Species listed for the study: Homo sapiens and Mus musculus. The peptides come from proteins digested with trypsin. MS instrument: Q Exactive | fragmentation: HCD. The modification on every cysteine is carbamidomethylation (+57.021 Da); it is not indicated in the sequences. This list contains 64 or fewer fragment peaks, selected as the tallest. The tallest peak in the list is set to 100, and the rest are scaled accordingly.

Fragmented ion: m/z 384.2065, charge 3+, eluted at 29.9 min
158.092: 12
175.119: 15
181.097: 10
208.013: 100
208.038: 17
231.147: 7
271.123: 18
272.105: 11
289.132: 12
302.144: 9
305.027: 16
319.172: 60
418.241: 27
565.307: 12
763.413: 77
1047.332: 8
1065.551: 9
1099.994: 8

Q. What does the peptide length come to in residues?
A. It contains 10 residues.

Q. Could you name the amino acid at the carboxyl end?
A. Arginine (R).

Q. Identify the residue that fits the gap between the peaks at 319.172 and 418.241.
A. Observed 99.069, residue mass 99.068, matched to valine (V).

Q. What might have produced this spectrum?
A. VCKPTFVGSR
ID confidence: 99%
Not ruled out: none close

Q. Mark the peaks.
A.
- y1-NH3, 158.092
- y1, 175.119
- int CK, 289.132
- y3-NH3, 302.144
- y3, 319.172
- y4, 418.241
- y5, 565.307
- y7, 763.413

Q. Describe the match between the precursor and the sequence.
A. Calculated m/z: 384.2061; error: +1.0 ppm.

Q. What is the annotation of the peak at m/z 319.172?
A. It is y3 at m/z 319.172: the last 3 residues (GSR), charge 1+.

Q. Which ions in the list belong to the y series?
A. y1, y3, y4, y5 and y7.